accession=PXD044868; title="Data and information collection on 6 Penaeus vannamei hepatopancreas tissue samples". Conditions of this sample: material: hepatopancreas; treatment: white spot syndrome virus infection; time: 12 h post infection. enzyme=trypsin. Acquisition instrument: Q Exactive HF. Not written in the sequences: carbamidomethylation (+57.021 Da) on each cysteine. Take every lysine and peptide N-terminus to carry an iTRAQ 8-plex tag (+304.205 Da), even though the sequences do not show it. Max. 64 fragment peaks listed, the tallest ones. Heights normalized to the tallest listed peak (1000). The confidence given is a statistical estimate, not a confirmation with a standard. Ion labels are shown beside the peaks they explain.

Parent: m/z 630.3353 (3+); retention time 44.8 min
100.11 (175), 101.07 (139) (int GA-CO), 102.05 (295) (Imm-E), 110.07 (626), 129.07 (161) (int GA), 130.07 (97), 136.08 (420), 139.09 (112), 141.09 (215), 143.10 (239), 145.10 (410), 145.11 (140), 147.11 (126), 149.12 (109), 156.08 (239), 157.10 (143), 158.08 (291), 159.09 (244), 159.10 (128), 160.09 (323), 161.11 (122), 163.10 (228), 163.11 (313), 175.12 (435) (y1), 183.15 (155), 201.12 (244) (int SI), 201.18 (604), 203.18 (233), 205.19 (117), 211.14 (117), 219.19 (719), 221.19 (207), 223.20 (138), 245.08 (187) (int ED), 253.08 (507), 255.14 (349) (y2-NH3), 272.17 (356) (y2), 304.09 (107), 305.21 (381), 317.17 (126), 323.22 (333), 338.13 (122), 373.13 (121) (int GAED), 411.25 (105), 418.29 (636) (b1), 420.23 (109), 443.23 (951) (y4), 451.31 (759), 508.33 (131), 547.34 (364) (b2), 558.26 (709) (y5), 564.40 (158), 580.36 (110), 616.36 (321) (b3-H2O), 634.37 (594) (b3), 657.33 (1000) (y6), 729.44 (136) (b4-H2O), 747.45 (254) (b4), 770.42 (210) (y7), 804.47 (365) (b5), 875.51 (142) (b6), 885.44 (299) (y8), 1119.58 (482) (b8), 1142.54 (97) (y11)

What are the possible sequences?
LESIGAEDIVDGNPR (almost certain, 99%)